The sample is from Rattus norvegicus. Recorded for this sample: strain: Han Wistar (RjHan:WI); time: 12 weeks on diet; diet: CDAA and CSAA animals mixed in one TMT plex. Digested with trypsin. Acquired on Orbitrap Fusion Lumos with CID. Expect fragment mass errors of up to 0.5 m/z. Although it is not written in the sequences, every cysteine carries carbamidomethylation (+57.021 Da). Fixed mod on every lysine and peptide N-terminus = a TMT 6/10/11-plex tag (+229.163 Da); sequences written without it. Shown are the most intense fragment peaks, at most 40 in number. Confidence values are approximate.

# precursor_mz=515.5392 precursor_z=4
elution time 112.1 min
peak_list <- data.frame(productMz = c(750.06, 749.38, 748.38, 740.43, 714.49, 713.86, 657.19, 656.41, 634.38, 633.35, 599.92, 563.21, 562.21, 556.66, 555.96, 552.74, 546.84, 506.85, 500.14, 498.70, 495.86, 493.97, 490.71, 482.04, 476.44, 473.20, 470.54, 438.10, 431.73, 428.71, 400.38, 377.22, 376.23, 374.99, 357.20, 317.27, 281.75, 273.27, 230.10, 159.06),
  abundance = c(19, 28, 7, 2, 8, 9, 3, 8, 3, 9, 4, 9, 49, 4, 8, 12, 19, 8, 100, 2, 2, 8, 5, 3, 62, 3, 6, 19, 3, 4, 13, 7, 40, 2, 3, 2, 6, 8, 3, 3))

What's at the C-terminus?
Lysine, written K.

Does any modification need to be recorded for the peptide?
No modification to report.

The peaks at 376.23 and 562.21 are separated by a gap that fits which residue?
A residue mass of 186.08, that of tryptophan (W), matches the observed gap of 185.98.

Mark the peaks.
| m/z | ion |
|---|---|
| 376.23 | y_1 |
| 562.21 | y_2 |
| 281.75 | y_2^2+ |
| 633.35 | y_3 |
| 748.38 | y_4 |
| 482.04 | b_2 |
| 599.92 | b_6^2+ |
| 400.38 | b_6^3+ |
| 656.41 | b_7^2+ |
| 438.10 | b_7^3+ |
| 713.86 | b_8^2+ |
| 476.44 | b_8^3+ |
| 749.38 | b_9^2+ |
| 500.14 | b_9^3+ |
| 740.43 | b_9-18^2+ |
| 159.06 | immonium W |
| 377.22 | y_1 isotope |
| 563.21 | y_2 isotope |
| 634.38 | y_3 isotope |

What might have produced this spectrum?
DHTKEELDAWK
Confidence: 99%
Next best: none

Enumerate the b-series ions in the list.
b2, b6, b7, b8 and b9.